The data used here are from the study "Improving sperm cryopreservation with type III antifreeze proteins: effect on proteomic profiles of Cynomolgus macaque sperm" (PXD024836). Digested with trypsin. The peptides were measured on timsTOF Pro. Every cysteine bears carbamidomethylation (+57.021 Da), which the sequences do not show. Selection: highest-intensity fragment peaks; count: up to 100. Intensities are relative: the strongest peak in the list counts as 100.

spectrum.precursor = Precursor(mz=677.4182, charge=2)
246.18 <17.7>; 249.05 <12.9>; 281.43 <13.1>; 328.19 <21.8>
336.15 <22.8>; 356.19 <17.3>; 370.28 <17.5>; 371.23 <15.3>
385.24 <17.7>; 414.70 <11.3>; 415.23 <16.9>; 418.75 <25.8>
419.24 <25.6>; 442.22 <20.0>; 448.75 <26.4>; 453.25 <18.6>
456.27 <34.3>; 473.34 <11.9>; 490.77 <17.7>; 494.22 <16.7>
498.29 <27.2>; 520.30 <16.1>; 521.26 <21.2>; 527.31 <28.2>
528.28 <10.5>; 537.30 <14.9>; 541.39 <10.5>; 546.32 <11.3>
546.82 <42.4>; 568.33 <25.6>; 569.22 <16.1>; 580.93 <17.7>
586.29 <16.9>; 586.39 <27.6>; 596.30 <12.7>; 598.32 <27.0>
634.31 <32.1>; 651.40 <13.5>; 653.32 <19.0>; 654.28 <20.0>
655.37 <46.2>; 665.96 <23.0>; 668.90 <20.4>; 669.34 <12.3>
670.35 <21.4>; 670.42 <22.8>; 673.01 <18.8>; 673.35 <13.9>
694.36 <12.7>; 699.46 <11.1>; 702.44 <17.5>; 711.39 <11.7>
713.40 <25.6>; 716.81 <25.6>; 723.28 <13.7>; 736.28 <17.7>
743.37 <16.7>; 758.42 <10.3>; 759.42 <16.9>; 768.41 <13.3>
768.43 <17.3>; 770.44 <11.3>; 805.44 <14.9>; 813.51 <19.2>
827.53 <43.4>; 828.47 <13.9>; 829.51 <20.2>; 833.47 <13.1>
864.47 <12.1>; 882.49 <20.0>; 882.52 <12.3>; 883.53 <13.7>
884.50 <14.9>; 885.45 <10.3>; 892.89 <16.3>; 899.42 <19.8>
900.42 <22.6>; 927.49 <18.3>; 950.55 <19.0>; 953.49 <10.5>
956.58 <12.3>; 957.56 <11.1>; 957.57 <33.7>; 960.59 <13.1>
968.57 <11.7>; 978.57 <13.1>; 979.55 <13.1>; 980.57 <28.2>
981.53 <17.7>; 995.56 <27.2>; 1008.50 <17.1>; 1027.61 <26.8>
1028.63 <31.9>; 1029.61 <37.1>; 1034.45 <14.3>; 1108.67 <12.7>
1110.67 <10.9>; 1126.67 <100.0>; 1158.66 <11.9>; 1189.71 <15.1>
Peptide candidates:
#1 KVVAEQLNLLVK, near certain, 99%
PTMs: none
Elemental formula: C62H112N16O17
Calculated monoisotopic mass: 1352.8391 Da
Share of listed intensity explained: 26%
Fragment ions: y2 246.18; b6(2+) 328.19; QLN internal 356.19; AEQL internal 442.22; b9(2+) 498.29; b5 527.31; b10-17(2+) 546.32; y5 586.39; b6 655.37; p-17(2+) 668.90; y6 699.46; y7 827.53; b8-18 864.47; b8 882.49; y8 956.58; b9-17 978.57; y9 1027.61; b10 1108.67; y10 1126.67; b11-18 1189.71